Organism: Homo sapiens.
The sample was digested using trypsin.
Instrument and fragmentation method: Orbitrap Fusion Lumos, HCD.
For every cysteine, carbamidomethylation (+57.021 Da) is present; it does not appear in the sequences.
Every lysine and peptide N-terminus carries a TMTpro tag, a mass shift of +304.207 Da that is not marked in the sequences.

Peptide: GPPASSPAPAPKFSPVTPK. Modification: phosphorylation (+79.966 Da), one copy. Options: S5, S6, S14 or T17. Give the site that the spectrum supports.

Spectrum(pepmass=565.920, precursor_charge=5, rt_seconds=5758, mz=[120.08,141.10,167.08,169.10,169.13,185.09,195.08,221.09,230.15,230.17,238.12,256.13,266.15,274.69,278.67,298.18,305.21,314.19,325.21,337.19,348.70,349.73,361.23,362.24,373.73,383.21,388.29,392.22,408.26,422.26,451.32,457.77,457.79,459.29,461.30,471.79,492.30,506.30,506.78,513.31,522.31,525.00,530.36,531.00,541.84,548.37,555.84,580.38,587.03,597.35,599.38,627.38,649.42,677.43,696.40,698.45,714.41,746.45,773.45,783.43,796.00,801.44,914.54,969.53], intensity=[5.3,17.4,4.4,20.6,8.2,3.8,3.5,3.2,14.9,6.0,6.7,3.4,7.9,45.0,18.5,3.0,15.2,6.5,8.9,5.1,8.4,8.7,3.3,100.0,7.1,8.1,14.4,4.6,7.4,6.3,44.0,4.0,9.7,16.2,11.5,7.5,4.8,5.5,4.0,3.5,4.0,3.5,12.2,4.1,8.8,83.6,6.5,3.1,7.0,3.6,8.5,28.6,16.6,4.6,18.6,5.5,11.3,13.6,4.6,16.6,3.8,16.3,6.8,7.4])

The site is S14: GPPASSPAPAPKFS(+79.97)PVTPK. The signal assigned to y3 2+ at 325.21 and y3 at 649.42 is compatible with S14 and not with T17. For b6 at 801.44 and b8 at 969.53, S14 gives a match and placement on S6 gives none. Placement on S14 fits b5 at 714.41, b6 at 801.44 and b8 at 969.53; placement on S5 does not.

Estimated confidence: almost certain
Peak labels: 120.08 -> imm F, 141.10 -> int(PA-CO), 167.08 -> int(SP-H2O), 169.10 -> int(PA), 185.09 -> int(SP), 238.12 -> int(PAS-H2O), 256.13 -> int(PAS), 266.15 -> int(PPA), 274.69 -> y2 2+, 298.18 -> int(PVT), 305.21 -> intact tag, 325.21 -> y3 2+, 337.19 -> int(PAPA), 362.24 -> b1, 451.32 -> y1, 459.29 -> b2, 530.36 -> y2-H2O, 548.37 -> y2, 580.38 -> int(KF), 599.38 -> a4, 627.38 -> b4, 649.42 -> y3, 677.43 -> int(PKF), 696.40 -> b5-H2O, 698.45 -> int(PAPK), 714.41 -> b5, 773.45 -> a6, 783.43 -> b6-H2O, 796.00 -> y9-H3PO4 2+, 801.44 -> b6, 969.53 -> b8